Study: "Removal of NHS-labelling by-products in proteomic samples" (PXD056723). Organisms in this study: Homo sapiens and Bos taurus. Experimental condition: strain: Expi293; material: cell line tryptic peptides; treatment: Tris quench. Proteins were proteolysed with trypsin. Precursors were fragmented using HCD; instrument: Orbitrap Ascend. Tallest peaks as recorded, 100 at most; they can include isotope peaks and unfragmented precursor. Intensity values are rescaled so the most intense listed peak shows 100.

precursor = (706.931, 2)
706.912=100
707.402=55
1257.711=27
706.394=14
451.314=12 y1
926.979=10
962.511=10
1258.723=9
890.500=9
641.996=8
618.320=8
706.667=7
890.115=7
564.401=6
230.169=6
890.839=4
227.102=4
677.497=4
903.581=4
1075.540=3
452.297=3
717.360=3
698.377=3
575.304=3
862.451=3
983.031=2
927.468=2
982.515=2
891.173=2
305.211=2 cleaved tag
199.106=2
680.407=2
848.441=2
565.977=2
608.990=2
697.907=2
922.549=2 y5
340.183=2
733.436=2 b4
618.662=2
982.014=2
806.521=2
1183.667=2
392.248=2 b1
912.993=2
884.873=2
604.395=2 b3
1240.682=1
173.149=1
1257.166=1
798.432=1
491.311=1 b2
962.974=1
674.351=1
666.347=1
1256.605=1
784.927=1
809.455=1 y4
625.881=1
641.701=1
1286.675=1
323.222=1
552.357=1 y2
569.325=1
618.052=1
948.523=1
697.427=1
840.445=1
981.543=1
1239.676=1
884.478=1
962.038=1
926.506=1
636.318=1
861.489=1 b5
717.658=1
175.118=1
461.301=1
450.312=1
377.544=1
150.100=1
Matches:
  (tmtpro)-SVLEQTK(tmtpro) [fairly high]
Calculated mass: 1411.8532 Da
Backbone bonds with an ion: 6 of 6
Protein match: Heat shock 70 kDa protein 4 (HSPA4, P34932)
Species: Homo sapiens
Neutral mass: 1411.847 Da
Residues the ladder does not order: none